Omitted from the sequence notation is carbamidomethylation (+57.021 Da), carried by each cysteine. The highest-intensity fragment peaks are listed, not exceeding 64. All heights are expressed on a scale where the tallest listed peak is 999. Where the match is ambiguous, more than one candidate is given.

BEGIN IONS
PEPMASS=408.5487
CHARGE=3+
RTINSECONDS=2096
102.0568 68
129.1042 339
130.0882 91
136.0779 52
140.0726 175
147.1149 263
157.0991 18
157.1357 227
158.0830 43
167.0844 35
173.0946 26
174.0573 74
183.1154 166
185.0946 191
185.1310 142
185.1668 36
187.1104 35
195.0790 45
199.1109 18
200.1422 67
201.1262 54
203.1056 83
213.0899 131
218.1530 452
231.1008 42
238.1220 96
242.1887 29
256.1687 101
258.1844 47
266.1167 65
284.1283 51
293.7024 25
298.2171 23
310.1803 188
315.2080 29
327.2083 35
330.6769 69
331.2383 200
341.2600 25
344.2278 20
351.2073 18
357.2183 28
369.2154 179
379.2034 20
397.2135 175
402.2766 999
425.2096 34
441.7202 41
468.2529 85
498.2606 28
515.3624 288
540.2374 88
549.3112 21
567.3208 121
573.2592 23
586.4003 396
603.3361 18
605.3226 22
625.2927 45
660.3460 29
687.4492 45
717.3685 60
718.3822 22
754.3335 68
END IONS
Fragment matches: y1 (147.11); y2 (310.18); y3 (425.21); y4 (540.24); y6 (754.33); y7^2 (441.72); y8^2 (498.26); y1-H2O (129.10); y1-NH3 (130.09); b5-H2O (567.32); a1 (102.06); a2 (201.13); imm(Y) (136.08)
Potential peptides:
1. EVLKDVDDYK [99%]
Calculated mass: 1222.6081 Da | Mass error: +13.2 ppm | Cleavages seen: 7 of 9 | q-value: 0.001 | From protein: BMP family protein (RAK27_06530, A0AAW9JUP6) | Protein positions: 327-336 | Neutral mass: 1222.624 Da

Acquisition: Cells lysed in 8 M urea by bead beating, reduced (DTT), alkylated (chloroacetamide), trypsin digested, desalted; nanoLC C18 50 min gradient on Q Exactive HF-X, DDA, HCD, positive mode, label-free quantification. Proteins were digested with trypsin. The instrument was Q Exactive HF-X, and the fragmentation method was HCD.